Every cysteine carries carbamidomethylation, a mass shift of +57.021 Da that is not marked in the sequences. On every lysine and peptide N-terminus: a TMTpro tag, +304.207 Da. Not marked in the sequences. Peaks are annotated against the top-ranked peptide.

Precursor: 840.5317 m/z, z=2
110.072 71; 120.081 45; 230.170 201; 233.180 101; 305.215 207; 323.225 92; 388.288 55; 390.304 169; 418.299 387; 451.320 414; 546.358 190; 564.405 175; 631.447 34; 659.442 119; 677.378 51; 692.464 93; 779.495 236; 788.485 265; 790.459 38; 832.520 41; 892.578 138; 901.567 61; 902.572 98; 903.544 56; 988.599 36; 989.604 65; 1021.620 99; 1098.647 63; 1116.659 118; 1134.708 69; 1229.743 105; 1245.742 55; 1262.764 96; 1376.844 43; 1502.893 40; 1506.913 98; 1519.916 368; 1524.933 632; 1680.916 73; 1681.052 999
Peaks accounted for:
* 305.215 = intact tag
* 390.304 = a1
* 418.299 = b1
* 451.320 = y1
* 546.358 = b2
* 564.405 = y2
* 631.447 = a3
* 659.442 = b3
* 692.464 = y3
* 779.495 = y4
* 788.485 = b4
* 892.578 = y5
* 901.567 = b5
* 988.599 = b6
* 1021.620 = y6
* 1098.647 = b7-H2O
* 1116.659 = b7
* 1134.708 = y7
* 1229.743 = b8
* 1245.742 = y8-NH3
* 1262.764 = y8
Interpretation: IQLELSQIK
Estimated probability: 0.99
Mods: only the fixed ones | Chemical formula: C64[13C]14H136N14[15N]4O21 | Calculated mass: 1679.0479 Da | Intensity explained: 50% | Cleavages seen: 8 of 8 | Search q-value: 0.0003 | Source protein: Myosin-7B isoform X2 (MYH7B, A0A9F2N8N5) | Position in protein: 1569-1577 | Measured neutral mass: 1679.049 Da | Residues whose order the peaks leave open: none

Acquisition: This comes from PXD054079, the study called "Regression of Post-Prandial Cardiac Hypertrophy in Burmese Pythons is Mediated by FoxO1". Taxonomy: Python bivittatus. Conditions of this sample: material: heart ventricle tissue; mixed: pooled feeding timepoints (TMT multiplex). The proteins had been digested by trypsin. Mass spectrometer used: Q Exactive HF-X. Peaks come from MaxQuant's processed lists, in which most multiply charged fragments are given as 1+.